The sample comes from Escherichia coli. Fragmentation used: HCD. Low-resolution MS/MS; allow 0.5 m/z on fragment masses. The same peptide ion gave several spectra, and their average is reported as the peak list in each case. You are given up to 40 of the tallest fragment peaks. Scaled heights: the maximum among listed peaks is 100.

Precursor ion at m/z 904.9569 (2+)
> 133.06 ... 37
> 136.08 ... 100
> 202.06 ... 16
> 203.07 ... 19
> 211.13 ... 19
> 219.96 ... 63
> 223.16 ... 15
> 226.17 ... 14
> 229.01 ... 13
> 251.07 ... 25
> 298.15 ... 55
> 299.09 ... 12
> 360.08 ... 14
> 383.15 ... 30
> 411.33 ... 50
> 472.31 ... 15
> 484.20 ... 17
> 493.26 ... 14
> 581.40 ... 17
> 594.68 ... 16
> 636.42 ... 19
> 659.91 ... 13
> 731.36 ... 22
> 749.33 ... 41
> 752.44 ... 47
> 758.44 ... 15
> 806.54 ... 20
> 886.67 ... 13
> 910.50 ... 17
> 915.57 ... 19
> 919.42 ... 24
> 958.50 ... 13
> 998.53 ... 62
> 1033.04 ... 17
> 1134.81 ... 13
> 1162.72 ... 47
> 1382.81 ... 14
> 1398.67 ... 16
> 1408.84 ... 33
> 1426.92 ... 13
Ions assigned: y1+ 133.06; y2+ 219.96; y3+ 383.15; y4+ 484.20; y13+ 1398.67; b3+ 298.15; b4+ 411.33; b6+ 636.42; b7+ 749.33; b8+ 806.54; b9+ 919.42; b12+ 1162.72; b14+ 1426.92; y2-H2O+ 202.06; y2-NH3+ 203.07; b7-H2O+ 731.36; b10-H2O+ 958.50; b14-H2O+ 1408.84; imm. Y 136.08
Peptide candidates: {"SPLLPQLGLGADYTYSN": "almost certain, 99%"}
PTMs: none
Chemical formula: C82H125N19O27
Calculated monoisotopic mass: 1807.8992 Da
Share of listed intensity explained: 61%
Protein match: Outer membrane protein TolC (tolC, P02930)
Position in protein: 58-74
Residues the ladder does not order: S1-L3, P5-Q6, G10-D12